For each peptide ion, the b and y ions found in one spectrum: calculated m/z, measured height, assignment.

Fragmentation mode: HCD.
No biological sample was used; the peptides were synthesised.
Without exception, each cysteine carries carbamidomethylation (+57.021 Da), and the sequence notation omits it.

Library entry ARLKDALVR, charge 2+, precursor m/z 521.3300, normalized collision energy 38
175.119|100(y(1)) 228.146|7(b(2))
274.187|7(y(2)) 384.740|4(b(7)^2)
458.309|42(y(4)) 573.336|14(y(5))
584.352|49(b(5)) 655.389|11(b(6))
701.430|15(y(6)) 768.473|18(b(7))
814.515|27(y(7)) 867.541|17(b(8))

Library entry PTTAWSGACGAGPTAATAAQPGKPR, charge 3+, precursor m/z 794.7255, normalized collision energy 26
175.119|21(y(1)) 199.108|20(b(2))
272.172|29(y(2)) 371.193|33(b(4))
457.288|9(y(4)) 463.264|12(y(9)^2)
554.341|61(y(5)) 557.272|29(b(5))
633.352|23(y(13)^2) 644.304|28(b(6))
661.862|20(y(14)^2) 682.399|27(y(6))
725.892|21(y(16)^2) 753.437|22(y(7))
772.362|36(b(8)) 805.907|38(y(17)^2)
824.474|16(y(8)) 869.936|50(y(19)^2)
913.452|100(y(20)^2) 925.521|30(y(9))
996.559|28(y(10)) 1006.492|47(y(21)^2)
1092.534|31(y(23)^2)

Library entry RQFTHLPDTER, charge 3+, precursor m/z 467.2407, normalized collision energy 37
175.119|25(y(1)) 285.167|7(b(2))
304.162|4(y(2)) 309.148|13(y(5)^2)
335.675|15(b(5)^2) 405.209|54(y(3))
432.235|10(b(3)) 498.257|4(b(8)^2)
520.236|23(y(4)) 533.283|61(b(4))
617.289|100(y(5)) 670.342|43(b(5))
730.373|8(y(6)) 783.426|2(b(6))
867.432|1(y(7))

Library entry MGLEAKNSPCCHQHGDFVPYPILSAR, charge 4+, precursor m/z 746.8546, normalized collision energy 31
175.119|3(y(1)) 189.069|4(b(2))
246.156|1(y(2)) 302.153|3(b(3))
328.708|34(y(6)^2) 333.188|5(y(3))
410.240|2(y(7)^2) 431.196|3(b(4))
446.272|20(y(4)) 458.766|10(y(8)^2)
502.233|3(b(5)) 508.300|1(y(9)^2)
550.903|1(b(14)^3) 559.356|10(y(5))
569.910|1(b(15)^3) 608.252|31(b(16)^3)
630.328|1(b(6)) 656.409|100(y(6))
657.275|28(b(17)^3) 690.298|6(b(18)^3)
722.649|2(b(19)^3) 744.371|1(b(7))
757.321|1(b(13)^2) 819.472|9(y(7))
825.850|4(b(14)^2) 831.403|2(b(8))
854.361|1(b(15)^2) 911.875|16(b(16)^2)
916.525|54(y(8)) 985.409|23(b(17)^2)
1034.943|32(b(18)^2) 1083.469|1(b(19)^2)
1165.001|5(b(20)^2)

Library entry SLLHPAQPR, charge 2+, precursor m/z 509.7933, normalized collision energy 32
175.119|3(y(1)) 201.123|13(b(2))
272.172|2(y(2)) 284.664|4(y(5)^2)
353.193|24(y(6)^2) 409.735|2(y(7)^2)
451.266|11(b(4)) 471.267|2(y(4))
568.320|100(y(5)) 705.379|19(y(6))
818.463|8(y(7))

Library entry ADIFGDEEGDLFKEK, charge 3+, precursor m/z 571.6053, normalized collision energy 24
147.113|2(y(1)) 187.071|13(b(2))
276.155|1(y(2)) 300.155|15(b(3))
332.705|1(y(5)^2) 404.250|1(y(3))
418.729|1(y(7)^2) 447.224|2(b(4))
483.251|1(y(8)^2) 504.245|1(b(5))
547.772|4(y(9)^2) 605.285|4(y(10)^2)
633.796|65(y(11)^2) 664.403|2(y(5))
707.330|100(y(12)^2) 763.872|33(y(13)^2)
779.430|1(y(6)) 821.386|11(y(14)^2)
836.451|3(y(7)) 965.494|2(y(8))
1094.536|1(y(9)) 1209.563|1(y(10))
1266.585|1(y(11))

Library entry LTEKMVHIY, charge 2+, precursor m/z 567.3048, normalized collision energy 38
182.081|38(y(1)) 215.139|50(b(2))
295.165|47(y(2)) 344.182|4(b(3))
395.718|10(y(6)^2) 420.226|40(b(7)^2)
432.224|82(y(3)) 472.277|12(b(4))
510.763|10(y(8)^2) 531.293|15(y(4))
603.317|36(b(5)) 662.333|23(y(5))
702.385|54(b(6)) 790.428|31(y(6))
839.444|100(b(7)) 919.471|17(y(7))
1020.518|17(y(8))

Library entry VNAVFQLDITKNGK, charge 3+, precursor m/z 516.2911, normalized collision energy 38
147.113|24(y(1)) 204.134|20(y(2))
214.119|95(b(2)) 274.164|2(y(5)^2)
285.156|100(b(3)) 318.177|62(y(3))
330.706|3(y(6)^2) 384.224|6(b(4))
388.219|3(y(7)^2) 444.761|8(y(8)^2)
446.272|36(y(4)) 508.790|7(y(9)^2)
531.293|7(b(5)) 547.320|74(y(5))
582.325|27(y(10)^2) 631.859|4(y(11)^2)
659.351|3(b(6)) 660.404|43(y(6))
667.377|6(y(12)^2) 724.399|3(y(13)^2)
775.431|73(y(7)) 888.515|76(y(8))
1000.546|10(b(9)) 1016.573|14(y(9))
1163.642|23(y(10)) 1262.710|3(y(11))